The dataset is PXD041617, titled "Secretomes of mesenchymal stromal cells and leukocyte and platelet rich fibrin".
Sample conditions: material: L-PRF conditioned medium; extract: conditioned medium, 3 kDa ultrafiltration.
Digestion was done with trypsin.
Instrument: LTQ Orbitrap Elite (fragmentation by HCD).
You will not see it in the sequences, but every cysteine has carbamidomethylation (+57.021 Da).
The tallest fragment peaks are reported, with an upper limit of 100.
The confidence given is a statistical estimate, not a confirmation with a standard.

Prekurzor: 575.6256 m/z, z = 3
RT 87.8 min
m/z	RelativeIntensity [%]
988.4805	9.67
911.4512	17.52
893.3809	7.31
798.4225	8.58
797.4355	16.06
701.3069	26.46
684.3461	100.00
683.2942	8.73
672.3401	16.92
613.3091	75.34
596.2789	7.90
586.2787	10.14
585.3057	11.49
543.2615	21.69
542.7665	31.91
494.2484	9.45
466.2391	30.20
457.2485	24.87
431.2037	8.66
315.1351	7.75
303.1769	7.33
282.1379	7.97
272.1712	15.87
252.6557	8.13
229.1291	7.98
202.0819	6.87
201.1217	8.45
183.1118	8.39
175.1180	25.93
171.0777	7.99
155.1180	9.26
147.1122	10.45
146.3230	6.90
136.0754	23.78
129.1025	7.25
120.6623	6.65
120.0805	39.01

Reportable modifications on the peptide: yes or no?
None.

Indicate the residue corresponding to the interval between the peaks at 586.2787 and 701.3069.
Subtraction gives 115.0282, which matches the residue mass of aspartate (D) (115.0269).

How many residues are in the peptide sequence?
Peptide length = 15 residues.

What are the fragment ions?
175.1180 y1, 303.1769 y2, 466.2391 y3, 613.3091 y4, 684.3461 y5, 797.4355 y6, 201.1217 b2, 586.2787 b6, 701.3069 b7, 596.2789 y4-NH3, 183.1118 b2-H2O, 683.2942 b7-H2O, 120.0805 F immonium, 136.0754 Y immonium

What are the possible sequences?
ISQGEADINIAFYQR (99%)

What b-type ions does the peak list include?
b2, b6 and b7.

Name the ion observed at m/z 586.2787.
That peak, m/z 586.2787, is b6: the first 6 residues (ISQGEA), charge 1+.